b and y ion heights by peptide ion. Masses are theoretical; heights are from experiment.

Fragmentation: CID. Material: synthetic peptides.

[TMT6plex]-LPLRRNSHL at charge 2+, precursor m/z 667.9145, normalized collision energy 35
m/z: 269.161 y: 211 id: y2
m/z: 343.254 y: 1473 id: b1
m/z: 433.300 y: 316 id: b5 2+
m/z: 440.307 y: 105 id: b2
m/z: 470.236 y: 211 id: y4
m/z: 490.322 y: 632 id: b6 2+
m/z: 496.791 y: 632 id: y8 2+
m/z: 533.838 y: 1158 id: b7 2+
m/z: 553.391 y: 316 id: b3
m/z: 602.367 y: 10000 id: b8 2+
m/z: 626.337 y: 947 id: y5
m/z: 709.492 y: 316 id: b4
m/z: 782.438 y: 105 id: y6
m/z: 865.593 y: 316 id: b5
m/z: 992.575 y: 737 id: y8

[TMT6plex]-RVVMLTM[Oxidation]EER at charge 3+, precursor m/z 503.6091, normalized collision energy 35
m/z: 175.119 y: 1818 id: y1
m/z: 304.162 y: 7271 id: y2
m/z: 465.294 y: 909 id: b6 2+
m/z: 538.812 y: 909 id: b7 2+
m/z: 603.333 y: 10000 id: b8 2+
m/z: 667.854 y: 2727 id: b9 2+

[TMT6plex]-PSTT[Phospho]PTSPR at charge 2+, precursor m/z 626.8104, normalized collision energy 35
m/z: 230.629 y: 500 id: y4 2+
m/z: 272.172 y: 1200 id: y2
m/z: 359.204 y: 700 id: y3
m/z: 414.255 y: 200 id: b2
m/z: 420.187 y: 100 id: y7 2+
m/z: 460.251 y: 100 id: y4
m/z: 463.703 y: 600 id: y8 2+
m/z: 515.303 y: 300 id: b3
m/z: 557.304 y: 10000 id: y5
m/z: 696.317 y: 600 id: b4
m/z: 839.366 y: 200 id: y7
m/z: 894.417 y: 200 id: b6
m/z: 981.449 y: 100 id: b7
m/z: 1078.502 y: 300 id: b8

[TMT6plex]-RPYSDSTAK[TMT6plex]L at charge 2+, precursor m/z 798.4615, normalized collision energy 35
m/z: 386.271 y: 2400 id: b1
m/z: 489.360 y: 700 id: y2
m/z: 560.397 y: 600 id: y3
m/z: 646.387 y: 200 id: b3
m/z: 661.445 y: 400 id: y4
m/z: 732.914 y: 4199 id: b9 2+
m/z: 733.419 y: 2800 id: b4
m/z: 748.477 y: 10000 id: y5
m/z: 848.446 y: 9302 id: b5
m/z: 863.504 y: 400 id: y6
m/z: 935.478 y: 200 id: b6
m/z: 950.536 y: 400 id: y7
m/z: 1036.526 y: 200 id: b7
m/z: 1107.563 y: 500 id: b8
m/z: 1113.599 y: 100 id: y8
m/z: 1210.652 y: 6299 id: y9

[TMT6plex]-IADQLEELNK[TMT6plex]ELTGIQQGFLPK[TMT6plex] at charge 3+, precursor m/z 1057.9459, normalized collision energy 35
m/z: 343.254 y: 500 id: b1
m/z: 376.276 y: 800 id: y1
m/z: 414.291 y: 400 id: b2
m/z: 473.328 y: 7798 id: y2
m/z: 529.318 y: 4399 id: b3
m/z: 586.413 y: 1300 id: y3
m/z: 657.377 y: 800 id: b4
m/z: 733.481 y: 700 id: y4
m/z: 770.461 y: 700 id: b5
m/z: 790.502 y: 2600 id: y5
m/z: 806.969 y: 1000 id: b10 2+
m/z: 871.490 y: 3501 id: b11 2+
m/z: 899.504 y: 1100 id: b6
m/z: 918.561 y: 1000 id: y6
m/z: 928.032 y: 3301 id: b12 2+
m/z: 959.082 y: 1000 id: y13 2+
m/z: 978.556 y: 3701 id: b13 2+
m/z: 1007.067 y: 4299 id: b14 2+
m/z: 1016.104 y: 1000 id: y14 2+
m/z: 1028.546 y: 1700 id: b7
m/z: 1046.620 y: 1400 id: y7
m/z: 1063.609 y: 1400 id: b15 2+
m/z: 1072.646 y: 400 id: y15 2+
m/z: 1127.638 y: 3701 id: b16 2+
m/z: 1137.167 y: 1000 id: y16 2+
m/z: 1141.630 y: 700 id: b8
m/z: 1159.704 y: 400 id: y8
m/z: 1191.668 y: 3601 id: b17 2+
m/z: 1201.688 y: 800 id: y17 2+
m/z: 1216.725 y: 1700 id: y9
m/z: 1220.178 y: 2100 id: b18 2+
m/z: 1255.673 y: 500 id: b9
m/z: 1258.230 y: 500 id: y18 2+
m/z: 1293.713 y: 5098 id: b19 2+
m/z: 1317.773 y: 1100 id: y10
m/z: 1322.260 y: 3000 id: y19 2+
m/z: 1350.255 y: 10000 id: b20 2+
m/z: 1379.773 y: 500 id: y20 2+
m/z: 1398.781 y: 200 id: b21 2+
m/z: 1415.292 y: 2600 id: y21 2+
m/z: 1430.857 y: 800 id: y11
m/z: 1559.899 y: 400 id: y12
m/z: 1612.931 y: 200 id: b10
m/z: 1741.974 y: 300 id: b11
m/z: 1855.058 y: 400 id: b12
m/z: 1956.105 y: 100 id: b13

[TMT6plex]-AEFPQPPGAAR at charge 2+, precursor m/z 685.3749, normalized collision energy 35
m/z: 301.207 y: 1899 id: b1
m/z: 317.193 y: 100 id: y3
m/z: 374.215 y: 200 id: y4
m/z: 397.219 y: 200 id: y8 2+
m/z: 430.250 y: 7300 id: b2
m/z: 471.267 y: 700 id: y5
m/z: 535.275 y: 200 id: y10 2+
m/z: 568.320 y: 4299 id: y6
m/z: 577.318 y: 6802 id: b3
m/z: 674.371 y: 500 id: b4
m/z: 696.379 y: 300 id: y7
m/z: 793.432 y: 10000 id: y8
m/z: 802.430 y: 8398 id: b5
m/z: 899.482 y: 300 id: b6
m/z: 940.500 y: 6001 id: y9
m/z: 1053.557 y: 300 id: b8
m/z: 1069.542 y: 2700 id: y10
m/z: 1124.594 y: 500 id: b9
m/z: 1195.631 y: 1500 id: b10

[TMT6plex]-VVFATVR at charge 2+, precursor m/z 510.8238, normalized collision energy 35
m/z: 175.119 y: 5098 id: y1
m/z: 274.187 y: 600 id: y2
m/z: 329.239 y: 5601 id: b1
m/z: 375.235 y: 400 id: y3
m/z: 428.307 y: 3999 id: b2
m/z: 446.272 y: 1100 id: y4
m/z: 575.375 y: 3701 id: b3
m/z: 593.341 y: 3501 id: y5
m/z: 646.413 y: 5400 id: b4
m/z: 692.409 y: 10000 id: y6
m/z: 747.460 y: 9199 id: b5
m/z: 846.529 y: 3000 id: b6

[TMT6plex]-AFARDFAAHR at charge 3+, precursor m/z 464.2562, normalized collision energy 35
m/z: 156.593 y: 100 id: y2 2+
m/z: 175.119 y: 2300 id: y1
m/z: 301.207 y: 600 id: b1
m/z: 312.178 y: 300 id: y2
m/z: 338.211 y: 1200 id: b4 2+
m/z: 358.677 y: 400 id: y6 2+
m/z: 383.215 y: 800 id: y3
m/z: 395.724 y: 2800 id: b5 2+
m/z: 436.728 y: 900 id: y7 2+
m/z: 448.276 y: 2700 id: b2
m/z: 454.252 y: 4700 id: y4
m/z: 472.246 y: 100 id: y8 2+
m/z: 504.777 y: 300 id: b7 2+
m/z: 519.313 y: 800 id: b3
m/z: 540.295 y: 2500 id: b8 2+
m/z: 545.781 y: 700 id: y9 2+
m/z: 601.320 y: 2300 id: y5
m/z: 608.825 y: 10000 id: b9 2+
m/z: 716.347 y: 800 id: y6
m/z: 1079.583 y: 600 id: b8

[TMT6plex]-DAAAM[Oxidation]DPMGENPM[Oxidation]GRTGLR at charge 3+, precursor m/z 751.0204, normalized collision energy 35
m/z: 509.267 y: 513 id: y9 2+
m/z: 716.345 y: 10000 id: y13 2+
m/z: 820.371 y: 3845 id: b6

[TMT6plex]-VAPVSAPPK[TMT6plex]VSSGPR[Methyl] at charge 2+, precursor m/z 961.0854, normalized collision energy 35
m/z: 329.239 y: 2500 id: b1
m/z: 400.276 y: 4199 id: b2
m/z: 430.241 y: 100 id: y4
m/z: 497.328 y: 400 id: b3
m/z: 517.273 y: 400 id: y5
m/z: 535.830 y: 100 id: y8 2+
m/z: 584.356 y: 1801 id: y9 2+
m/z: 596.397 y: 1500 id: b4
m/z: 616.341 y: 300 id: y6
m/z: 619.875 y: 300 id: y10 2+
m/z: 653.418 y: 300 id: b9 2+
m/z: 663.391 y: 600 id: y11 2+
m/z: 683.429 y: 3000 id: b5
m/z: 702.953 y: 100 id: b10 2+
m/z: 746.469 y: 1100 id: b11 2+
m/z: 754.466 y: 3999 id: b6
m/z: 761.451 y: 1801 id: y13 2+
m/z: 789.985 y: 400 id: b12 2+
m/z: 796.970 y: 3899 id: y14 2+
m/z: 818.495 y: 500 id: b13 2+
m/z: 851.519 y: 200 id: b7
m/z: 867.022 y: 200 id: b14 2+
m/z: 973.599 y: 100 id: y7
m/z: 1070.652 y: 800 id: y8
m/z: 1167.705 y: 10000 id: y9
m/z: 1238.742 y: 1500 id: y10
m/z: 1305.829 y: 200 id: b9
m/z: 1325.774 y: 2200 id: y11
m/z: 1404.898 y: 300 id: b10
m/z: 1424.842 y: 300 id: y12
m/z: 1491.930 y: 200 id: b11
m/z: 1521.895 y: 6802 id: y13
m/z: 1592.932 y: 2400 id: y14

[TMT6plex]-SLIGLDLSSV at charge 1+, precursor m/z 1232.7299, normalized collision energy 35
m/z: 430.286 y: 1400 id: b2
m/z: 543.370 y: 2700 id: b3
m/z: 600.392 y: 2200 id: b4
m/z: 713.476 y: 2500 id: b5
m/z: 803.451 y: 200 id: y8
m/z: 828.503 y: 10000 id: b6
m/z: 916.535 y: 200 id: y9
m/z: 941.587 y: 5601 id: b7
m/z: 1028.619 y: 5200 id: b8
m/z: 1115.651 y: 2200 id: b9

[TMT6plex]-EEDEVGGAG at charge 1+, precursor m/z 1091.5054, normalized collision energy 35
m/z: 359.213 y: 600 id: b1
m/z: 488.255 y: 1400 id: b2
m/z: 603.282 y: 9302 id: b3
m/z: 604.257 y: 300 id: y7
m/z: 732.325 y: 10000 id: b4
m/z: 733.300 y: 300 id: y8
m/z: 831.393 y: 8101 id: b5
m/z: 888.415 y: 3701 id: b6
m/z: 945.436 y: 5200 id: b7
m/z: 1016.473 y: 7402 id: b8

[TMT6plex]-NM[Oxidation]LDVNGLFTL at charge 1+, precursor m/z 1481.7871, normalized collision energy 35
m/z: 491.249 y: 400 id: b2
m/z: 604.333 y: 900 id: b3
m/z: 719.360 y: 5601 id: b4
m/z: 818.428 y: 3401 id: b5
m/z: 932.471 y: 2800 id: b6
m/z: 989.492 y: 2300 id: b7
m/z: 1102.576 y: 9199 id: b8
m/z: 1138.581 y: 100 id: y10
m/z: 1249.645 y: 10000 id: b9
m/z: 1350.693 y: 6499 id: b10